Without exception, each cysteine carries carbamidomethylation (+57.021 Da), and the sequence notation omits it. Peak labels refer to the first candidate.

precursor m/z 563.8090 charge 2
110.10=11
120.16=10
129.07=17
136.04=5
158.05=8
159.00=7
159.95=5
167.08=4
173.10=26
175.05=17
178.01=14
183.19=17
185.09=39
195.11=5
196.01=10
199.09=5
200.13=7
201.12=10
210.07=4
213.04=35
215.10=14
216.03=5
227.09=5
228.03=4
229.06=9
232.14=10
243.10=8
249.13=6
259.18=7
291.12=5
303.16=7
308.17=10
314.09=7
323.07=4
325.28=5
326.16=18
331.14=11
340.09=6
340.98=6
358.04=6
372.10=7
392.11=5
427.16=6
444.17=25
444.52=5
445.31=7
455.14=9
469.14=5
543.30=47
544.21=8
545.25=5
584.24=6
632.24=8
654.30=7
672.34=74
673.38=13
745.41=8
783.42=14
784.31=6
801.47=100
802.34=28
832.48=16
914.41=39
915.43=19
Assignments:
y1 +R: 175.05
y2 +G: 232.14
y3 +V: 331.14
y4 +I: 444.17
y5 +V: 543.30
y6 +E: 672.34
y7 +E: 801.47
y8 +L: 914.41
b2 +DP: 213.04
b3 +L: 326.16
b4 +E: 455.14
b5 +E: 584.24
y1-NH3: 158.05
y2-NH3: 215.10
y3-NH3: 314.09
y6-H2O: 654.30
y7-H2O: 783.42
b2-H2O: 195.11
b2-NH3: 196.01
b3-H2O: 308.17
a2: 185.09
y5 13C: 544.21
y6 13C: 673.38
y7 13C: 802.34
y8 13C: 915.43
ID: DPLEEVIVGR (99%)
Mods: none
Calculated mass: 1125.6030 Da
Mass error: +0.4 ppm
Share of listed intensity explained: 65%
Observed mass: 1125.603 Da
Cleavage: one end was not made by the enzyme

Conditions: The proteins underwent trypsin digestion. Fragmentation | HCD. Fragment tolerance: 0.5 m/z.